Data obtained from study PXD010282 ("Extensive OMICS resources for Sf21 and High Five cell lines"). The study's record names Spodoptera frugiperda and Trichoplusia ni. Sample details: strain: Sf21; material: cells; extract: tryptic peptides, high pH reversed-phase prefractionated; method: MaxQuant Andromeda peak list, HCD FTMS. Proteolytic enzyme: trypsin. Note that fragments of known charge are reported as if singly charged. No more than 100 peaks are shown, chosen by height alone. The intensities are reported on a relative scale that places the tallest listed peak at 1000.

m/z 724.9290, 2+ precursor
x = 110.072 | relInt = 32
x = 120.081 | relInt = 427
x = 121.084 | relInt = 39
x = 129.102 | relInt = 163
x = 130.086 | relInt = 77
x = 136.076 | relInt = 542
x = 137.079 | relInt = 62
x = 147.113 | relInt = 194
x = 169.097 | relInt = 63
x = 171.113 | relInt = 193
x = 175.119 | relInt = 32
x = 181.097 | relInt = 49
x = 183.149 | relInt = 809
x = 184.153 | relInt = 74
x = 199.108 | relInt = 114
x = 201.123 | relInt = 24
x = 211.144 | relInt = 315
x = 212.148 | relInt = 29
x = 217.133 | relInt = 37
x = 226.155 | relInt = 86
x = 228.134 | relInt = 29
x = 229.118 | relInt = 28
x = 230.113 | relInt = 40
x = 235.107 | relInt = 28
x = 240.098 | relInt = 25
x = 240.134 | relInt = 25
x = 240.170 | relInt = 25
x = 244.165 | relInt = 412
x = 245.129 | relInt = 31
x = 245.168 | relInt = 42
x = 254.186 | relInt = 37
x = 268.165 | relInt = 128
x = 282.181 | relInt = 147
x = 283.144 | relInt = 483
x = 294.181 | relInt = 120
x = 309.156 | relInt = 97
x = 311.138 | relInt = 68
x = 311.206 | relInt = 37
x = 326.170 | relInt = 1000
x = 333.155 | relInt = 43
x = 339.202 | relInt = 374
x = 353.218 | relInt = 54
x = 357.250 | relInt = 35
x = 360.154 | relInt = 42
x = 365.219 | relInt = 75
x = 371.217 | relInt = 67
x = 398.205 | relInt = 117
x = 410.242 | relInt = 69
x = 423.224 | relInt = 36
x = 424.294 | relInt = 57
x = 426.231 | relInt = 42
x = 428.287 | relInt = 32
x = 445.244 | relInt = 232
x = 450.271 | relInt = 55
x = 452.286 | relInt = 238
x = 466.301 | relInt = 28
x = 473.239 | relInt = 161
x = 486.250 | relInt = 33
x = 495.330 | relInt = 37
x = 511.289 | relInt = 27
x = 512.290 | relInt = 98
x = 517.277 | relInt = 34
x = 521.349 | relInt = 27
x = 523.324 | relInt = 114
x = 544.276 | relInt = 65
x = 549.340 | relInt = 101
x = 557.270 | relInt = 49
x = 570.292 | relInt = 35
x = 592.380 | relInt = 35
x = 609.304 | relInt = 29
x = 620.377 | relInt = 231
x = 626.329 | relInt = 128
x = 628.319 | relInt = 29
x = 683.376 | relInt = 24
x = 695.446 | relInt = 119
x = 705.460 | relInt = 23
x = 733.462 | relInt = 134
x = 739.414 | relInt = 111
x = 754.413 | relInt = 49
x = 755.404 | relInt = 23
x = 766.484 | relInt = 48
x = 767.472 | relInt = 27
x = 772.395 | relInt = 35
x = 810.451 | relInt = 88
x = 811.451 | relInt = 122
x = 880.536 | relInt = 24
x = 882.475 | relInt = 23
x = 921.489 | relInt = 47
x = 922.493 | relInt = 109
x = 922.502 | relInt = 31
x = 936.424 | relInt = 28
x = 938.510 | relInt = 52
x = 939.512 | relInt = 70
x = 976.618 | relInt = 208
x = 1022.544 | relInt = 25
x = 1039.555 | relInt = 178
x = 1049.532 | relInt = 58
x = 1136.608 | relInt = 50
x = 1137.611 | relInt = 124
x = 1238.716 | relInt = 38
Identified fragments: y_1 = 147.113; y_2 = 244.165; y_3 = 357.250; y_4 = 428.287; y_7 = 695.446; y_8 = 766.484; y_10 = 976.618; y_12 = 1238.716; b_2 = 211.144; b_3 = 326.170; b_4 = 473.239; b_5 = 570.292; b_6 = 683.376; b_7 = 754.413; y_1-18 = 129.102; y_1-17 = 130.086; y_2-18 = 226.155; a_2 = 183.149; a_4 = 445.244; internal-APA = 240.134; internal-PAV = 268.165; internal-PIA = 282.181; internal-APAV = 339.202; internal-IAPA = 353.218; internal-DFP = 360.154; internal-PIAPA = 450.271; internal-PAVAI = 452.286; internal-PIAPAV = 549.340; immonium F = 120.081; immonium F 13C = 121.084; a_2 13C = 184.153; b_2 13C = 212.148; y_2 13C = 245.168
Putative IDs:
  PIDFPIAPAVAIPK [confident]
Mods: none; Molecular formula: C71H113N15O17; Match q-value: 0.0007; Precursor neutral mass: 1447.843 Da